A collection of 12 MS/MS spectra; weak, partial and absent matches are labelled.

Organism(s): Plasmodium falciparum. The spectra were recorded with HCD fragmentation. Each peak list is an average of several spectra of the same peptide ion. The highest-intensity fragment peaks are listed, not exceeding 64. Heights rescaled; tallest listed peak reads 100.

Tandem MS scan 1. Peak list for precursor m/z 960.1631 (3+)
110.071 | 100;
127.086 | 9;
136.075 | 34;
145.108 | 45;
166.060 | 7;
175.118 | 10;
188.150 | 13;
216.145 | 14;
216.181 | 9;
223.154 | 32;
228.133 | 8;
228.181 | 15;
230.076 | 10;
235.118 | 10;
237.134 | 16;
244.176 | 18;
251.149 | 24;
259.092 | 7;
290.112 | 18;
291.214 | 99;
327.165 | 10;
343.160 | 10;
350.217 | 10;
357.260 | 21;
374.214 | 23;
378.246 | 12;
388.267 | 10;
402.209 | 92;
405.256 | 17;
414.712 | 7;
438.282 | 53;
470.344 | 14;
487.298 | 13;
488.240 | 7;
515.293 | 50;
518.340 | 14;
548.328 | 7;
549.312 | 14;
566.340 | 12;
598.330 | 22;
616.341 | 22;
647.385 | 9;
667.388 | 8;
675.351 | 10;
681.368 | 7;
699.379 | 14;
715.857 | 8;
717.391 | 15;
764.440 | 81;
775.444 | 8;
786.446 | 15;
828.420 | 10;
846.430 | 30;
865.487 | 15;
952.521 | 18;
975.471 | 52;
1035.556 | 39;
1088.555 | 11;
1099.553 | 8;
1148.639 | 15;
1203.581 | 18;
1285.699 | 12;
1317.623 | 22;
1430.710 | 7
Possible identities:
1) [iTRAQ4plex]-AGELTTEEIDNIVHIM[Oxidation]STPTQFK[iTRAQ4plex] [secure]
Bond coverage: 20 of 22
Annotated peaks: 110.07 is Imm-H, 291.21 is y1, 402.21 is b3, 764.44 is y5, 438.28 is y2, 975.47 is b8, 515.29 is b4, 145.11 is intact tag, 1035.56 is y8-CH4SO, 223.15 is internal HI-CO, 846.43 is b7, 251.15 is internal HI, 374.21 is a3, 598.33 is b5-H2O, 616.34 is b5, 1317.62 is b11, 952.52 is y7, 1203.58 is b10, 237.13 is internal VH, 1148.64 is y9-CH4SO, 717.39 is b6, 865.49 is y6, 549.31 is y3-NH3, 216.15 is b1, 699.38 is b6-H2O, 188.15 is a1, 487.30 is a4, 1285.70 is y10-CH4SO, 566.34 is y3, 1088.56 is b9, 828.42 is b7-H2O, 343.16 is internal IDN, 350.22 is internal IVH, 230.08 is internal DN, 327.17 is internal PTQ, 675.35 is y10(2+), 667.39 is y4, 1099.55 is y8, 228.13 is internal NI, 1430.71 is b12, 548.33 is y3-H2O, 259.09 is internal EE

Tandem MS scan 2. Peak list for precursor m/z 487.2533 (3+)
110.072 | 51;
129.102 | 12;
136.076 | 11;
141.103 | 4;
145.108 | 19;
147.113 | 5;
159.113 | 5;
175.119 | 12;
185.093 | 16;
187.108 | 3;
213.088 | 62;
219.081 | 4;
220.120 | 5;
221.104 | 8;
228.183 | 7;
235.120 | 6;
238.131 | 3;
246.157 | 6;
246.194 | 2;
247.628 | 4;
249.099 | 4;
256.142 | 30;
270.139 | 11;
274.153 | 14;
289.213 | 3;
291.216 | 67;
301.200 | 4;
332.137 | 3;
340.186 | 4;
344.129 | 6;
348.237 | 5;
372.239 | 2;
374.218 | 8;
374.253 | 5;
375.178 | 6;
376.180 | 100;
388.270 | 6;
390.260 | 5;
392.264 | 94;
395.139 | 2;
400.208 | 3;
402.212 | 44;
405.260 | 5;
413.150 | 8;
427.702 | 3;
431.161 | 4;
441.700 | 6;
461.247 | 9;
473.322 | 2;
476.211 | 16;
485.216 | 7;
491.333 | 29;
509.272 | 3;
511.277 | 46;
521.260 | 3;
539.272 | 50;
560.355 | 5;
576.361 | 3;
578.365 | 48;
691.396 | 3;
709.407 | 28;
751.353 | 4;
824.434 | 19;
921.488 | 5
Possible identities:
1) [iTRAQ4plex]-EQHPDMSVTK[iTRAQ4plex] [secure]
Bond coverage: 9 of 9
Annotated peaks: 376.18 is b5(2+), 392.26 is y2, 291.22 is y1, 213.09 is internal PD, 110.07 is Imm-H, 539.27 is b3, 578.37 is y4, 511.28 is a3, 402.21 is b2, 491.33 is y3, 709.41 is y5, 145.11 is intact tag, 824.43 is y6, 476.21 is b7-H2O(2+), 185.09 is internal PD-CO, 274.15 is b1, 270.14 is b3(2+), 461.25 is y7(2+), 374.22 is a2, 485.22 is b7(2+), 344.13 is internal PDM, 235.12 is internal HP, 441.70 is b6(2+), 246.16 is a1, 374.25 is y2-H2O, 921.49 is y7, 159.11 is internal SV-CO, 560.36 is y4-H2O, 431.16 is internal PDMS, 751.35 is b5, 219.08 is internal MS, 691.40 is y5-H2O, 521.26 is b3-H2O, 187.11 is internal SV, 473.32 is y3-H2O

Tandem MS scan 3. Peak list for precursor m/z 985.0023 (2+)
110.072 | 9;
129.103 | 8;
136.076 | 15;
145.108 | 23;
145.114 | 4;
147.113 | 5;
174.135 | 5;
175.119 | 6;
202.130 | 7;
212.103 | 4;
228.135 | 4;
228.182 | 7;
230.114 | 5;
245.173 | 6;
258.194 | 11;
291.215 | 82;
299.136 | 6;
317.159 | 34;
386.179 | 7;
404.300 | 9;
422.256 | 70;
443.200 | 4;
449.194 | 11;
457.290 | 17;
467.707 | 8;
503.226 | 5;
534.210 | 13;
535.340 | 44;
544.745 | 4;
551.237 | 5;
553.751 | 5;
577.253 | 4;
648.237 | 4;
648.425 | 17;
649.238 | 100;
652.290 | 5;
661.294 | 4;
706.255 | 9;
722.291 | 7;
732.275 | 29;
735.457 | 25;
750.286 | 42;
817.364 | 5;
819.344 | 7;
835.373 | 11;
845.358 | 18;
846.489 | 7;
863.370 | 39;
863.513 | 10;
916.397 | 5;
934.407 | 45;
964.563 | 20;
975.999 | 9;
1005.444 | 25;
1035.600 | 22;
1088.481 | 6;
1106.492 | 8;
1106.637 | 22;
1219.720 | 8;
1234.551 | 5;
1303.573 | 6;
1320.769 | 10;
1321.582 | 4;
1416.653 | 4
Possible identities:
1) [iTRAQ4plex]-GDC[Carbamidomethyl]GDTLAATQSLLMK[iTRAQ4plex] [secure]
Bond coverage: 14 of 15
Annotated peaks: 649.24 is b5, 291.22 is y1, 422.26 is y2, 934.41 is b8, 535.34 is y3, 750.29 is b6, 863.37 is b7, 317.16 is b2, 732.28 is b6-H2O, 735.46 is y5, 1005.44 is b9, 145.11 is intact tag, 1106.64 is y9, 1035.60 is y8, 964.56 is y7, 845.36 is b7-H2O, 648.43 is y4, 534.21 is b4, 835.37 is a7, 449.19 is a3, 1320.77 is y11, 863.51 is y6, 976.00 is precursor-H2O(2+), 1106.49 is b10, 1219.72 is y10, 722.29 is a6, 846.49 is y6-NH3, 202.13 is b1, 1088.48 is b10-H2O, 1303.57 is b12-H2O, 916.40 is b8-H2O, 230.11 is internal TQ, 174.14 is a1, 1234.55 is b11, 1321.58 is b12, 1416.65 is b13-H2O, 212.10 is internal TQ-H2O

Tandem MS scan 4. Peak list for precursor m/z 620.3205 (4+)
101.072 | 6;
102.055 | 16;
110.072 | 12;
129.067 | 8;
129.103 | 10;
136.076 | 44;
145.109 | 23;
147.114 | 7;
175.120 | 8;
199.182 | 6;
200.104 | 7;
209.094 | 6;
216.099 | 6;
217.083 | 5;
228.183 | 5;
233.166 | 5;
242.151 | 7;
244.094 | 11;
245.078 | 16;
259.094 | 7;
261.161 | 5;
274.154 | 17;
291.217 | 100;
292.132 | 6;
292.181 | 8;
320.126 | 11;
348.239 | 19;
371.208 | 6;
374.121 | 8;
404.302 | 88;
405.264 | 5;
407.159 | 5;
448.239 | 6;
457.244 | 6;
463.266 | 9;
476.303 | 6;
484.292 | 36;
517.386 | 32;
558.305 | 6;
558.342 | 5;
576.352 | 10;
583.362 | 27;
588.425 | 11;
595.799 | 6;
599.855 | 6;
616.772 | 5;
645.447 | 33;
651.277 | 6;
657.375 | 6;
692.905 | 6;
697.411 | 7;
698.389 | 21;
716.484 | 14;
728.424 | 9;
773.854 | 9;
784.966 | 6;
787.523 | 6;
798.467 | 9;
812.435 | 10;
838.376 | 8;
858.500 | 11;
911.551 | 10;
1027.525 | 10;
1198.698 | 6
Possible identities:
1) [iTRAQ4plex]-EPIVDNTNYGADEEAAGALLK[iTRAQ4plex] [secure]
Bond coverage: 14 of 20
Annotated peaks: 291.22 is y1, 404.30 is y2, 136.08 is Imm-Y, 484.29 is b3, 645.45 is y5, 517.39 is y3, 583.36 is b4, 145.11 is intact tag, 698.39 is b5, 274.15 is b1, 102.06 is Imm-E, 245.08 is internal DE, 716.48 is y6, 588.43 is y4, 244.09 is internal GAD, 812.44 is b6, 1027.53 is b8, 129.07 is internal GA, 374.12 is internal DEE, 259.09 is internal EE, 242.15 is internal GAL, 200.10 is internal AAG, 371.21 is b2, 787.52 is y7, 101.07 is internal GA-CO, 292.13 is internal YGA, 216.10 is internal NT, 217.08 is internal DE-CO, 407.16 is internal YGAD

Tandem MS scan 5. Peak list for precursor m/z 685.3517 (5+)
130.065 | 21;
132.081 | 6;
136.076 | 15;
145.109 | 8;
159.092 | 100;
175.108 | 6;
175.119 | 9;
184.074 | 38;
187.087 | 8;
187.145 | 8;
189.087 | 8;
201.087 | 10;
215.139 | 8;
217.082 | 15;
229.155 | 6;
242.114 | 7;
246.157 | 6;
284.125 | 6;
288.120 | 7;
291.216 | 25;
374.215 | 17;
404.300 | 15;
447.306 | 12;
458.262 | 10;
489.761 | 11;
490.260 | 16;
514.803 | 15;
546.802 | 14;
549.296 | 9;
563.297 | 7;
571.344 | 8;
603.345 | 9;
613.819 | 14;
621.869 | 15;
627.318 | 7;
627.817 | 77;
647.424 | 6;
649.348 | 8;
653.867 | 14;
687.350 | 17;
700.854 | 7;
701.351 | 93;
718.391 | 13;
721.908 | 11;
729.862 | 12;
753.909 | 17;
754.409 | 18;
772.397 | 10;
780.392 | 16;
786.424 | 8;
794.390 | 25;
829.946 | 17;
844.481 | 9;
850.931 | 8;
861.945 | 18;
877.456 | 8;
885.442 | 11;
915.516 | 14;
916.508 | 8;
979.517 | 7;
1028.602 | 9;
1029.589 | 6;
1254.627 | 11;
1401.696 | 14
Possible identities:
1) [iTRAQ4plex]-FNTSIRDFEFWLSEAETLLAM[Oxidation]K[iTRAQ4plex]DQAR [secure]
Bond coverage: 15 of 25
Annotated peaks: 159.09 is Imm-W, 701.35 is b10(2+), 627.82 is b9(2+), 794.39 is b11(2+), 861.95 is y14(2+), 754.41 is y12(2+) M+1, 753.91 is y12(2+), 829.95 is y14-CH4SO(2+), 374.22 is y3, 490.26 is y7(2+), 514.80 is y8-CH4SO(2+), 217.08 is internal SE, 621.87 is y10-CH4SO(2+), 653.87 is y10(2+), 1401.70 is b10, 915.52 is y7-CH4SO, 546.80 is y8(2+), 718.39 is y11(2+), 721.91 is y12-CH4SO(2+), 1254.63 is b9, 489.76 is b7(2+), 885.44 is b13-H2O(2+), 201.09 is internal EA, 458.26 is y7-CH4SO(2+), 1028.60 is y8-CH4SO, 844.48 is y6-CH4SO, 603.35 is y9(2+), 175.12 is y1, 215.14 is internal TL, 571.34 is y9-CH4SO(2+), 850.93 is b12(2+), 187.15 is internal TL-CO, 916.51 is y7-CH4SO M+1, 145.11 is intact tag, 189.09 is internal TS, 288.12 is internal SEA, 563.30 is b8(2+), 979.52 is y7, 1029.59 is y8-CH4SO M+1, 246.16 is y2

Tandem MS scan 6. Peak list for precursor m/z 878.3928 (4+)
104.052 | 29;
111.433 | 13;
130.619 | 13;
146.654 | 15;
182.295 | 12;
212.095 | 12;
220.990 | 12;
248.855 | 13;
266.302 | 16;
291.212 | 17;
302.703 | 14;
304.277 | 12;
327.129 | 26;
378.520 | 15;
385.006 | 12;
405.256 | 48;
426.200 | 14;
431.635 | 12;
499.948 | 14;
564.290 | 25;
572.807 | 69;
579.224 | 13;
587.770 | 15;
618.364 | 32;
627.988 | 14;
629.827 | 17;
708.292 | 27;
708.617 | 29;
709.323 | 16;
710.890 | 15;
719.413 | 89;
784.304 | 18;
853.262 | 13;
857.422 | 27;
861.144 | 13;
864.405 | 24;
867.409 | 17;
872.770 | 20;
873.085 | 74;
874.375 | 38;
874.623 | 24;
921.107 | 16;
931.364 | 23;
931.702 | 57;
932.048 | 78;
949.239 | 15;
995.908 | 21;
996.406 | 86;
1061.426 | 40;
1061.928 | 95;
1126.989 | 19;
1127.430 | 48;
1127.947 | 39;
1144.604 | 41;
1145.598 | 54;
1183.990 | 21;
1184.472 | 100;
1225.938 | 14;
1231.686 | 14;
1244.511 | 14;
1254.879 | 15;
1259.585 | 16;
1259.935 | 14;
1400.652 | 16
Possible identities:
1) [iTRAQ4plex]-DISDEK[iTRAQ4plex]YM[Oxidation]MDDDNNMMNPDNVTNVNK[iTRAQ4plex] [uncertain]
2) [iTRAQ4plex]-DISDEK[iTRAQ4plex]YMM[Oxidation]DDDNNMMNPDNVTNVNK[iTRAQ4plex] [uncertain]
Annotated peaks, assuming the first: 1061.93 is b15(2+) M+1, 719.41 is y5, 572.81 is y9(2+), 1145.60 is y9 M+1, 405.26 is y2, 1144.60 is y9, 1061.43 is b15(2+), 618.36 is y4, 104.05 is Imm-M, 327.13 is internal NPD, 564.29 is y9-NH3(2+), 1183.99 is b17(2+), 995.91 is b14(2+), 291.21 is y1, 629.83 is y10(2+), 1400.65 is b9-NH3, 709.32 is b9(2+), 426.20 is internal PDNV

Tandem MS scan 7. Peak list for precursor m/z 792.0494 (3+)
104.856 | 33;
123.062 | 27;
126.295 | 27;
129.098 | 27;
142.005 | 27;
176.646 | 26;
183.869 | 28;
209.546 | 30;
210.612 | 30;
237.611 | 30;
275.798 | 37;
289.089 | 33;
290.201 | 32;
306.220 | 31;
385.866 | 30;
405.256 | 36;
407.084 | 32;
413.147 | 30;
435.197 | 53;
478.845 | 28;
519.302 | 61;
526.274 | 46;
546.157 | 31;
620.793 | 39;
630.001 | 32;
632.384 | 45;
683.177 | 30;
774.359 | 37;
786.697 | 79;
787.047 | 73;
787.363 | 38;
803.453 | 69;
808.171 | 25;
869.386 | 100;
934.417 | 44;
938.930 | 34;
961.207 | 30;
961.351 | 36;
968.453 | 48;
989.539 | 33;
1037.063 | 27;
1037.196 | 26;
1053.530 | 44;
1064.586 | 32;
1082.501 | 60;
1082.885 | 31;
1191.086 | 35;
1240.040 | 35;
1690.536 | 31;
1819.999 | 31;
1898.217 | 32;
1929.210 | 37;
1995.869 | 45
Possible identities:
1) [iTRAQ4plex]-AFYNNDVNIDNM[Oxidation]GNINNK[iTRAQ4plex] [probable]
Bond coverage: 8 of 17
Annotated peaks: 869.39 is b6, 803.45 is y6, 519.30 is y3, 1082.50 is b8, 968.45 is b7, 526.27 is b3, 632.38 is y4, 405.26 is y2

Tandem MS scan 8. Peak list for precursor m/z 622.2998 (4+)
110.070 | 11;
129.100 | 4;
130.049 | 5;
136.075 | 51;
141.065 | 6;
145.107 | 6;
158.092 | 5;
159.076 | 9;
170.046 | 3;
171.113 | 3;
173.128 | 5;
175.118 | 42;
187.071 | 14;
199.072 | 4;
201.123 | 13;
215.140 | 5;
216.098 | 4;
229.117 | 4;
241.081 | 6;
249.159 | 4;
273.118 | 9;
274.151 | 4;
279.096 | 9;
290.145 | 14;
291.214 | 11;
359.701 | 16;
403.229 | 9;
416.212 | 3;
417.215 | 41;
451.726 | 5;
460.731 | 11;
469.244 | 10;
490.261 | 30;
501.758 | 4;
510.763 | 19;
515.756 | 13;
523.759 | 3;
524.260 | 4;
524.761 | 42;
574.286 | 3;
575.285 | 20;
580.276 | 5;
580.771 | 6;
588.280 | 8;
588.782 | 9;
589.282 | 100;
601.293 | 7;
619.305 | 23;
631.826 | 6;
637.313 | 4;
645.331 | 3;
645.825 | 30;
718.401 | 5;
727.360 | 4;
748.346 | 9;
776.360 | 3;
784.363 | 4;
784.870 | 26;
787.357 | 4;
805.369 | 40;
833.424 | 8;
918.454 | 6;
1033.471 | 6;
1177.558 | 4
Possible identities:
1) [iTRAQ4plex]-EGK[iTRAQ4plex]DDSQELYDIGEESLDR [secure]
Bond coverage: 16 of 18
Annotated peaks: 589.28 is b8(2+), 136.08 is Imm-Y, 524.76 is b7(2+), 175.12 is y1, 417.22 is b5(2+), 805.37 is y7, 645.83 is b9(2+), 490.26 is y4, 784.87 is b11(2+), 619.31 is y5, 359.70 is b4(2+), 187.07 is internal GE, 290.15 is y2, 201.12 is internal SL, 515.76 is b7-H2O(2+), 460.73 is b6(2+), 273.12 is y2-NH3, 279.10 is internal YD, 403.23 is y3, 159.08 is internal GE-CO, 748.35 is y6, 833.42 is b5, 601.29 is y5-H2O, 580.77 is b8-NH3(2+), 918.45 is y8, 145.11 is intact tag, 1033.47 is y9, 718.40 is b4, 173.13 is internal SL-CO, 580.28 is b8-H2O(2+), 158.09 is y1-NH3, 451.73 is b6-H2O(2+), 274.15 is b1, 229.12 is internal DI, 1177.56 is b8, 637.31 is b9-NH3(2+), 727.36 is b10(2+), 787.36 is y7-H2O, 216.10 is internal SQ, 776.36 is b11-NH3(2+), 171.11 is internal IG

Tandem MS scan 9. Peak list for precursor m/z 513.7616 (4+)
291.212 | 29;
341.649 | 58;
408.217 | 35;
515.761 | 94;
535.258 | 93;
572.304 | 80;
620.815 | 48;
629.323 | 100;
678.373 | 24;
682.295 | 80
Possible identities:
1) [iTRAQ4plex]-FQDM[Oxidation]LNISQHQC[Carbamidomethyl]VK[iTRAQ4plex] [secure]
Bond coverage: 8 of 13 | From protein: Merozoite surface protein 1 (MSP1, Q8I0U8) | Taxon: Plasmodium falciparum
Annotated peaks: 629.32 is y9(2+), 515.76 is y7(2+), 535.26 is b3, 682.30 is b4, 572.30 is y8(2+), 620.82 is y9-NH3(2+), 408.22 is y5(2+), 291.21 is y1, 678.37 is y4

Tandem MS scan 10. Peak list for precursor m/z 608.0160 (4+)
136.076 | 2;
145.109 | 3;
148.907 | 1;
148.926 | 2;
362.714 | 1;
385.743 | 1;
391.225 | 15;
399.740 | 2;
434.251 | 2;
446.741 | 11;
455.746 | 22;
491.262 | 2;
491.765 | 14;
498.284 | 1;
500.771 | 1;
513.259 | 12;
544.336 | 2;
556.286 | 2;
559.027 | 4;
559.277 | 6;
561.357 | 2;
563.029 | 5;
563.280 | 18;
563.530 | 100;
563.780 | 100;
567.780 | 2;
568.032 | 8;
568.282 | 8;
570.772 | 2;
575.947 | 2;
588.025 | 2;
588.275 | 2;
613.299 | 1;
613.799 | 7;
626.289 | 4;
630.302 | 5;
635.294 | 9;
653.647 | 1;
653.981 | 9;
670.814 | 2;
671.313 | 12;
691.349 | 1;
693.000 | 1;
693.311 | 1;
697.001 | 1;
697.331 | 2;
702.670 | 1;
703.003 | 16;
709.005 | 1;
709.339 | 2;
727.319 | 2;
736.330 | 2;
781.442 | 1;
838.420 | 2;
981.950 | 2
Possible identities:
1) [iTRAQ4plex]-FAY[Phospho]K[iTRAQ4plex]S[Phospho]DEDDEGYNK[iTRAQ4plex]R [secure]
Bond coverage: 7 of 14
Annotated peaks: 455.75 is y6(2+), 391.23 is y5(2+), 513.26 is y7(2+), 446.74 is y6-H2O(2+), 635.29 is y9(2+), 626.29 is y9-H2O(2+), 145.11 is intact tag, 570.77 is y8(2+), 727.32 is y11-H3PO4(2+), 544.34 is y3-NH3, 136.08 is Imm-Y, 561.36 is y3, 781.44 is y5, 362.71 is y4(2+)

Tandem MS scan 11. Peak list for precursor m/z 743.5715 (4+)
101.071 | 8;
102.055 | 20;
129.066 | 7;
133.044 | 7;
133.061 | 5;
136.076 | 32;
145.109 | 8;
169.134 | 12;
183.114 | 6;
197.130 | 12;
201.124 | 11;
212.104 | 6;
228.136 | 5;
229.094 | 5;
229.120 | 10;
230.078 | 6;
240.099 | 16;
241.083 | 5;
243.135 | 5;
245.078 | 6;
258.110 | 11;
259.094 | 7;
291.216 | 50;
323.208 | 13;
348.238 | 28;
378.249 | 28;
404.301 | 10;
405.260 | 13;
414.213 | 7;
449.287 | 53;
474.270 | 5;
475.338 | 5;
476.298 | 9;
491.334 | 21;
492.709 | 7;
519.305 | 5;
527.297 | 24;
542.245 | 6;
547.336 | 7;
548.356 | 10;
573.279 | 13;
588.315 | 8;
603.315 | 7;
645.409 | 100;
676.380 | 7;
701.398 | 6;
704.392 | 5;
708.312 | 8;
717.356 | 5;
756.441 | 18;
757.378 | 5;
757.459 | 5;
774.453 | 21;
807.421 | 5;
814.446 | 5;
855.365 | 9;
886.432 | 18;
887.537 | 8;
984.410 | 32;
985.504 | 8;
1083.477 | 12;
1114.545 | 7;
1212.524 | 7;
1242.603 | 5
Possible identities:
1) [iTRAQ4plex]-ESLENNDGADSIC[Carbamidomethyl]SEY[Phospho]DEDILSK[iTRAQ4plex] [uncertain]
2) [iTRAQ4plex]-ESLENNDGADS[Phospho]IC[Carbamidomethyl]SEYDEDILSK[iTRAQ4plex] [outside chance]
3) [iTRAQ4plex]-ESLENNDGADSIC[Carbamidomethyl]S[Phospho]EYDEDILSK[iTRAQ4plex] [outside chance]
Annotated peaks, assuming the first: 291.22 is y1, 136.08 is Imm-Y, 378.25 is y2, 491.33 is y3, 102.06 is Imm-E, 145.11 is intact tag, 603.32 is b4, 133.04 is Imm-C(cam), 474.27 is b3, 717.36 is b5

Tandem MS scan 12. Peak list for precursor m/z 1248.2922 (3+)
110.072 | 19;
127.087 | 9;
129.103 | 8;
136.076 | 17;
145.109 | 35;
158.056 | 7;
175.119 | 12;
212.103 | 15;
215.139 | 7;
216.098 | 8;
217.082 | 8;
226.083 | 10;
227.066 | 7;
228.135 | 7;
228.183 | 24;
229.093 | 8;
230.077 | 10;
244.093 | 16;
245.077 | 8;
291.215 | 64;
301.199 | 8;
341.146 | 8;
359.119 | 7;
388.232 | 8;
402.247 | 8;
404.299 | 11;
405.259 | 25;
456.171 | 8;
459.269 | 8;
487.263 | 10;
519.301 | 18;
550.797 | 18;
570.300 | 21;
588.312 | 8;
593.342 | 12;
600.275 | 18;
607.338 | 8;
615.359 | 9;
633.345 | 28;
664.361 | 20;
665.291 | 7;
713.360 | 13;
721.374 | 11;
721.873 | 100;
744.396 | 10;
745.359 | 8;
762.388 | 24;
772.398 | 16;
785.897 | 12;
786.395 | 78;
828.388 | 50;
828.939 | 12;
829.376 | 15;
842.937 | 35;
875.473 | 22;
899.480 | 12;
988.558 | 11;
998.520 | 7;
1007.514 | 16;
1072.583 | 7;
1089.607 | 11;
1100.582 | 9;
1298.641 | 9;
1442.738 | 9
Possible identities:
1) [iTRAQ4plex]-E[Glu->pyro-Glu]TNELDK[iTRAQ4plex]INDELLTDQGPNEDTLLENNNK[iTRAQ4plex] [secure]
Bond coverage: 19 of 28
Annotated peaks: 721.87 is b10(2+), 786.40 is b11(2+), 291.22 is y1, 828.39 is b6, 842.94 is b12(2+), 145.11 is intact tag, 633.35 is y4, 405.26 is y2, 762.39 is y5, 875.47 is y6, 664.36 is b9(2+), 550.80 is b7(2+), 600.28 is b4, 519.30 is y3, 244.09 is internal NE, 1007.51 is b15(2+), 212.10 is internal PN, 713.36 is b5, 899.48 is b13(2+), 988.56 is y7, 1089.61 is y8, 230.08 is internal ND, 226.08 is internal NE-H2O, 1442.74 is b10, 1100.58 is b7, 615.36 is internal DK[iTRAQ4plex]IN, 456.17 is internal PNED, 229.09 is internal NN, 607.34 is b8(2+), 245.08 is internal DE, 216.10 is internal TN, 341.15 is internal PNE, 217.08 is internal TD, 745.36 is y5-NH3, 388.23 is y2-NH3, 1072.58 is y8-NH3, 227.07 is internal DE-H2O, 228.14 is internal IN, 998.52 is b15-H2O(2+), 359.12 is internal NDE, 215.14 is internal LT